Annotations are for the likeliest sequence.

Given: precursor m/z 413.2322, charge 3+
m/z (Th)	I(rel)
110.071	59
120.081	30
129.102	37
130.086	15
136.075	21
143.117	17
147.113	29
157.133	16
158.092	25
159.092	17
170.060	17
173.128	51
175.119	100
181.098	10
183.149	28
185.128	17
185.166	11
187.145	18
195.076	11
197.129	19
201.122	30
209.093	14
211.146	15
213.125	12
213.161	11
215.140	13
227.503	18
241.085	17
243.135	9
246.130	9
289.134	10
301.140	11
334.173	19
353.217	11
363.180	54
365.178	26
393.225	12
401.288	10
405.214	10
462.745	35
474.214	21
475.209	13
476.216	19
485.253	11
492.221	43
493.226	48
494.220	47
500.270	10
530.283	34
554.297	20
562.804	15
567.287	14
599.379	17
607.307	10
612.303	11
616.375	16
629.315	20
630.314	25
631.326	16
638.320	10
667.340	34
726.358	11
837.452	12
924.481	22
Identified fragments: 175.12 [y1], 110.07 [immonium H], 173.13 [a2], 462.75 [y8(2+)], 530.28 [y4], 667.34 [y5], 120.08 [immonium F], 201.12 [b2], 158.09 [y1-NH3], 924.48 [y8], 554.30 [y10-NH3(2+)], 334.17 [y5(2+)], 562.80 [y10(2+)], 837.45 [y7], 393.23 [y3]
Peptide call: ISLSGIHHFAR [0.99]
Chemical formula: C56H88N18O14
Calculated monoisotopic mass: 1236.6727 Da
Precursor mass error: +1.6 ppm
Matched intensity: 36%
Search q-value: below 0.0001
Probably co-isolated: KLEEELEGMR, 3+, precursor 411.88. Ions: 363.18 [y3], 492.22 [y4], 500.27 [b4], 629.32 [b5]

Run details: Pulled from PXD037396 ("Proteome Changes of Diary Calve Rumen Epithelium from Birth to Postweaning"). Origin (species): Bos taurus. The proteins had been digested by trypsin. Instrument: Q Exactive HF (fragmentation by HCD).